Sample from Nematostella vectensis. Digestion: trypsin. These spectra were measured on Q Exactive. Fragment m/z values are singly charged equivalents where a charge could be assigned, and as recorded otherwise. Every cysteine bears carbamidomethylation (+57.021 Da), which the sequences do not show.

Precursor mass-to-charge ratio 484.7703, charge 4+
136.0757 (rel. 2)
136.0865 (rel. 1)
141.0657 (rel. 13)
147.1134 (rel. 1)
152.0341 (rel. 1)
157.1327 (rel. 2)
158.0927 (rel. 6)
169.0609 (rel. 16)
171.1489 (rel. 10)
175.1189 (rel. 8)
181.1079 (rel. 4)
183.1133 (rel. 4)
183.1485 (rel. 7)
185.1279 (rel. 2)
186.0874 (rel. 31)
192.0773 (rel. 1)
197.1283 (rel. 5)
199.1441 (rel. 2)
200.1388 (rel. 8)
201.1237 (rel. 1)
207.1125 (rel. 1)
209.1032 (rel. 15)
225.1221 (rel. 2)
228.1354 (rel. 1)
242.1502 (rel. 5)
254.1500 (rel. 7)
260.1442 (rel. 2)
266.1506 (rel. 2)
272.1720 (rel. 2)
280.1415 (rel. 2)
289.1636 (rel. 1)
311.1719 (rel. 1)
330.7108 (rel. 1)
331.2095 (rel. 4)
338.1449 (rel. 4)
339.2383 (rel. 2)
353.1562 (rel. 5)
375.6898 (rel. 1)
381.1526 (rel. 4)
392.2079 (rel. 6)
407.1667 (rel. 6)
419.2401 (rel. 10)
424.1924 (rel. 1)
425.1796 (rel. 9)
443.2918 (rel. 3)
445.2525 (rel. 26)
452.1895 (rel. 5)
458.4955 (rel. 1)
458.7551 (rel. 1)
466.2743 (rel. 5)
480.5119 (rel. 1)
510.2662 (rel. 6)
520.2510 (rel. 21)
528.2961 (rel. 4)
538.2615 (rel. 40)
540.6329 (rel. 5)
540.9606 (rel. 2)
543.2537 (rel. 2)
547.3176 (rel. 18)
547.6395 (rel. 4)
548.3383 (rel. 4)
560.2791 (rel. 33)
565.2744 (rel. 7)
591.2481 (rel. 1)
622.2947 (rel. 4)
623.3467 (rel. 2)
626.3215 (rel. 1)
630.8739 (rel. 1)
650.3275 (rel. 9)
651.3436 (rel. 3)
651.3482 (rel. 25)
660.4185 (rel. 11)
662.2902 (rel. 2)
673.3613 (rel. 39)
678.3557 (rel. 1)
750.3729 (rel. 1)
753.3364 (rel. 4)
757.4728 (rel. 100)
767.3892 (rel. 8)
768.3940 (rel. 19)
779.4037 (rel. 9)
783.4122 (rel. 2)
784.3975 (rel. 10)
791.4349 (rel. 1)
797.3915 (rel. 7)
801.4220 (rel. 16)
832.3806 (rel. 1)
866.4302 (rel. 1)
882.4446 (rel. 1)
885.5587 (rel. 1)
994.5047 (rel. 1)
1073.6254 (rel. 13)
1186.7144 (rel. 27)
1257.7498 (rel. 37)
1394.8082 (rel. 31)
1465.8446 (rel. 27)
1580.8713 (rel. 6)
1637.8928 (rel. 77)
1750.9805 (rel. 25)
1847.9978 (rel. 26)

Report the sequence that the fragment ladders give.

With m/z 484.7703 and charge 4+, the precursor has a neutral mass of 1935.052 Da.

y ions: C-terminus first, starting mass water plus a proton (19.018):
y1 175.1189: +156.1011 = R
y2 272.1720: +97.0531 = P
y3 419.2401: +147.0681 = F
y5 660.4185: +241.1784 = possibly K + L/I (order not shown)
y6 757.4728: +97.0543 = P
y7 885.5587: +128.0859 = K
y9 1073.6254: +188.0667 = possibly G + M, or S + T (order not shown)
y10 1186.7144: +113.0890 = L/I
y11 1257.7498: +71.0354 = A
y12 1394.8082: +137.0584 = H
y13 1465.8446: +71.0364 = A
y14 1580.8713: +115.0267 = D
y15 1637.8928: +57.0215 = G
y16 1750.9805: +113.0877 = L/I
Last y ion to MH+: 185.08 = possibly A + N, or G + Q (order not shown)

Together the steps give (185.08 Da)LGDAHAL(188.0667 Da)KP(241.1784 Da)FPR, with each open stretch written as its mass. L = Leu or Ile.

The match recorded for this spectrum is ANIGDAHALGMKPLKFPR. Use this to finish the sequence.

Gap 185.08 -> AN (185.080)
Gap 188.0667 -> GM (188.062)
Gap 241.1784 -> LK (241.179)
Total: 1935.051 Da calculated, 1935.052 Da from the precursor.

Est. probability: 99%
Annotation:
175.12,y1 +R
272.17,y2 +P
419.24,y3 +F
660.42,y5 +LK
330.71,y5++
757.47,y6 +P
885.56,y7 +K
443.29,y7++
1073.63,y9 +GM
1186.71,y10 +L
1257.75,y11 +A
1394.81,y12 +H
1465.84,y13 +A
1580.87,y14 +D
1637.89,y15 +G
1750.98,y16 +I
186.09,b2 +AN
1848.00,y17-NH3
169.06,b2-NH3
662.29,b7-NH3
158.09,a2
480.51,prec-NH3++++
157.13,AL-CO internal
181.11,AH-CO internal
185.13,AL internal
200.14,NI-CO internal
209.10,AH internal
228.14,NI internal
242.15,ALG internal
260.14,MK internal
280.14,AHA internal
339.24,KPL internal
381.15,GDAH internal